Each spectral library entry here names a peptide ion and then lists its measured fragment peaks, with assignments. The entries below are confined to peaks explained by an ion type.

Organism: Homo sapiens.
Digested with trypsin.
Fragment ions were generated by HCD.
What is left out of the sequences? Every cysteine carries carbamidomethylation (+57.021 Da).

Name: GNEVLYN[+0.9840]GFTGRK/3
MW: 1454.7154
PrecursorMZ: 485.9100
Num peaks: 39
120.081 9 immonium F
129.102 11 y1-H2O
136.076 50 immonium Y
147.112 3 y1
155.045 24 b2-NH3
172.071 34 b2
185.165 15 internal VL-CO
201.123 12 internal EV-CO
213.160 9 internal VL
229.118 13 internal EV
249.159 41 internal LY-CO
277.154 8 internal LY
284.087 20 b3-NH3
301.114 26 b3
304.679 4 y5²⁺
324.188 4 y6-H2O²⁺
333.189 19 y6²⁺
342.202 4 internal EVL
360.235 9 y3
381.696 4 y7-H2O²⁺
383.153 10 b4-NH3
390.703 35 y7²⁺
392.182 3 internal LYN[+0.9840]
461.282 20 y4
463.229 5 y8-H2O²⁺
472.234 56 y8²⁺
519.769 4 y9-H2O²⁺
528.777 35 y9²⁺
578.309 10 y10²⁺
608.351 10 y5
633.828 4 y11-H2O²⁺
642.834 4 y11²⁺
643.330 4 y11²⁺ M+1
665.372 38 y6
762.386 7 y7-H2O
780.398 100 y7
925.451 4 y8-H2O
943.462 36 y8
1056.552 8 y9
Conf.: 99%

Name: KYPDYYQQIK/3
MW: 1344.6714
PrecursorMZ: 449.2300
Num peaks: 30
129.103 20 y1-H2O
130.087 7 y1-NH3
136.076 100 immonium Y
147.113 10 y1
213.087 10 internal PD
257.125 4 internal QQ
260.197 7 y2
274.156 2 b2-H2O
275.140 2 b2-NH3
292.130 6 internal YQ
292.166 8 b2
370.208 2 internal QQI
370.247 5 y3-H2O
371.229 7 y3-NH3
376.151 27 internal YPD
388.256 5 y3
420.189 4 internal YQQ
486.233 2 b4-H2O
487.225 2 b4-NH3
498.304 13 y4-H2O
499.289 28 y4-NH3
504.246 19 b4
516.315 16 y4
539.216 5 internal YPDY
639.315 7 a5
649.298 3 b5-H2O
650.284 7 b5-NH3
662.356 2 y5-NH3
667.310 11 b5
679.378 15 y5
Conf.: 99%

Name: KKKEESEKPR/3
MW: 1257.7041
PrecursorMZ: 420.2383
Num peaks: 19
101.108 3 a1
112.087 3 immonium R-NH3
129.102 100 b2²⁺
175.119 15 y1
240.173 3 b2-NH3
272.171 29 y2
308.674 6 y5²⁺
400.267 14 y3
414.566 28 precursor-NH3³⁺
493.253 4 y8-NH3²⁺
501.767 30 y8²⁺
529.307 5 y4
557.301 11 y9-NH3²⁺
565.812 35 y9²⁺
616.341 17 y5
745.386 14 y6
857.401 5 y7-NH3
874.428 22 y7
1002.523 10 y8
Conf.: 90%

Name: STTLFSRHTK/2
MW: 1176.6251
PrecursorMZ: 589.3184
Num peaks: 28
110.071 8 immonium H
129.102 18 y1-H2O
130.086 11 y1-NH3
147.113 28 y1
161.092 43 a2
171.076 23 b2-H2O
185.092 4 internal TT-H2O
187.144 14 internal TL-CO
189.087 35 b2
203.104 4 internal TT
215.139 9 internal TL
230.151 6 y2-H2O
248.161 26 y2
272.124 73 b3-H2O
290.134 23 b3
403.218 6 b4
486.273 8 y8-H2O²⁺
495.281 21 y8²⁺
541.318 7 y4
545.802 11 y9²⁺
580.316 17 precursor-H2O²⁺
628.353 46 y5
757.408 10 y6-H2O
775.421 100 y6
793.419 13 b7
888.505 50 y7
971.547 7 y8-H2O
989.553 58 y8
Conf.: 99%

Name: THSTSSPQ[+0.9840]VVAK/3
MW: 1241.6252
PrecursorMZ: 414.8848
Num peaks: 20
110.073 6 immonium H
129.103 16 y1-H2O
130.087 14 y1-NH3
147.114 18 y1
199.108 10 internal PQ[+0.9840]-CO
200.141 10 y2-H2O
218.151 54 y2
227.104 38 internal PQ[+0.9840]
239.115 89 b2
317.220 45 y3
321.698 100 y6²⁺
326.145 11 b3
409.185 11 b4-H2O
496.218 56 b5-H2O
496.283 11 internal PQ[+0.9840]VVA
514.229 11 b5
545.334 36 y5
583.251 48 b6-H2O
601.258 16 b6
642.389 66 y6
Conf.: 99%